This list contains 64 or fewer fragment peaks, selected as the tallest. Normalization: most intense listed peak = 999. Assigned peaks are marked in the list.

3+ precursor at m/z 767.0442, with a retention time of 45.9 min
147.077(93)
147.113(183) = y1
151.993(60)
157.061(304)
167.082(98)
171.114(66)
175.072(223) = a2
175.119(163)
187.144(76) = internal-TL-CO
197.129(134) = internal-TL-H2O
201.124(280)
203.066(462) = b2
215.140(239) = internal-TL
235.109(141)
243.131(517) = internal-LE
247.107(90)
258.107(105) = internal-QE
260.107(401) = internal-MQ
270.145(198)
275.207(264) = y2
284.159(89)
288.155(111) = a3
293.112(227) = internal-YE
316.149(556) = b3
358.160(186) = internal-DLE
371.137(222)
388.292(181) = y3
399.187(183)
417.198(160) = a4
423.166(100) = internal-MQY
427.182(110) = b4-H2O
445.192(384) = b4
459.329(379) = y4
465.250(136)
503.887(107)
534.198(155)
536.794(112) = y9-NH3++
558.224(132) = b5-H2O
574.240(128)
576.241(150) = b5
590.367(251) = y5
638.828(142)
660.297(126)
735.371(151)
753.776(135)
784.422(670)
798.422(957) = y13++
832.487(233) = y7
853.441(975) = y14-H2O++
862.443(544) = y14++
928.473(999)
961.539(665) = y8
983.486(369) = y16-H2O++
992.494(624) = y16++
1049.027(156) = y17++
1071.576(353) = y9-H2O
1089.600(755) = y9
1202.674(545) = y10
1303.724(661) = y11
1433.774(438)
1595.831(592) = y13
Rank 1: SDLEMQYETLQEELMALKK - 0.99
PTMs: none
Elemental formula: C99H163N23O35S2
Explained intensity: 72%
Bonds covered: 15 of 18
Species: Homo sapiens

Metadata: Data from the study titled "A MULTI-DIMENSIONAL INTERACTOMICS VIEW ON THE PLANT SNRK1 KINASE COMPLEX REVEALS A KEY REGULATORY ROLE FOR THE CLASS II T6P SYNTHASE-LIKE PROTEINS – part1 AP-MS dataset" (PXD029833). In terms of species, the sample is from Arabidopsis thaliana. The peptides result from digestion with trypsin.